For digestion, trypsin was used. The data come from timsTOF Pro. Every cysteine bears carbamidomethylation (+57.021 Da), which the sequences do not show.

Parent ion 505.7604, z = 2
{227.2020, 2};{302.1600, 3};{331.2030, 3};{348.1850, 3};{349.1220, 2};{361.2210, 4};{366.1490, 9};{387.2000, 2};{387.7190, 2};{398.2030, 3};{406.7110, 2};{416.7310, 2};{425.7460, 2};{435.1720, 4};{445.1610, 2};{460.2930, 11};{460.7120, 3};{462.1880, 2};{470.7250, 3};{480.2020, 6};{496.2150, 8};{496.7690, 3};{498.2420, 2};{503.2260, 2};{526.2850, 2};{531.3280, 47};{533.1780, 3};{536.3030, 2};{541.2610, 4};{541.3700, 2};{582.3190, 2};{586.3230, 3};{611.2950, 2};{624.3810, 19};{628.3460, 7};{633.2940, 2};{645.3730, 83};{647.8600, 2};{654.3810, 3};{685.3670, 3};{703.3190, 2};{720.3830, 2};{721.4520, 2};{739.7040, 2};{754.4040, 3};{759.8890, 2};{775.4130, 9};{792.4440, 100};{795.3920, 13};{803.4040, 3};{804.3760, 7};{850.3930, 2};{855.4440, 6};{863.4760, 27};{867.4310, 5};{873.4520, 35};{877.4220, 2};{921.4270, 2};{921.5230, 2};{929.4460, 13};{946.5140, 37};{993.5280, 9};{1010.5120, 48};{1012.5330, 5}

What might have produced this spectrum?
M[+15.9949]AFNAVVSR (very high)

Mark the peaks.
361.2210 y3 | 366.1490 b3 | 387.7190 y7-H2O++ | 460.2930 y4 | 462.1880 b4-H2O | 480.2020 b4 | 531.3280 y5 | 628.3460 y6-NH3 | 645.3730 y6 | 685.3670 b7-CH4SO | 775.4130 y7-NH3 | 792.4440 y7 | 863.4760 y8 | 1010.5120 p